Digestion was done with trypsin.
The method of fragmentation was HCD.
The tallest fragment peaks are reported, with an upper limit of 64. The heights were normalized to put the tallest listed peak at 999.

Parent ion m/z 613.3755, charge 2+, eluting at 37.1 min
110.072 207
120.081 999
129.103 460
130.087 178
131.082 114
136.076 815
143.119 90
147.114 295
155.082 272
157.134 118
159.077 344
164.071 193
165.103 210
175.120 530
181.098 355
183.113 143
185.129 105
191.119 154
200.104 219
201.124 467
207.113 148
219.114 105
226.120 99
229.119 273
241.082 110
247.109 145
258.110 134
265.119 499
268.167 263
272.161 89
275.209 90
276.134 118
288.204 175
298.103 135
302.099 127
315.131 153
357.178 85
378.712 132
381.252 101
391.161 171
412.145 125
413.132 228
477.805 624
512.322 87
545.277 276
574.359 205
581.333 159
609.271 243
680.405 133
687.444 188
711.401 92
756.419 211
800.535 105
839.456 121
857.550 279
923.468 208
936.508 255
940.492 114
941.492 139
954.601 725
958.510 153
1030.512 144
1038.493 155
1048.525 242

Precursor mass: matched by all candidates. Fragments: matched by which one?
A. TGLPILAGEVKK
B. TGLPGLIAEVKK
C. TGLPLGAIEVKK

B. The number of matched b and y ions is 7 for A, 10 for B and 8 for C.

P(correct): 0.90
Explained peaks:
129.103 y1-H2O
130.087 y1-NH3
131.082 a2
147.114 y1
159.077 b2
268.167 internal GLP
272.161 b3
275.209 y2
381.252 internal LPGL
477.805 y9 2+
574.359 y5
581.333 internal PGLIAE
687.444 y6
800.535 y7
857.550 y8
954.601 y9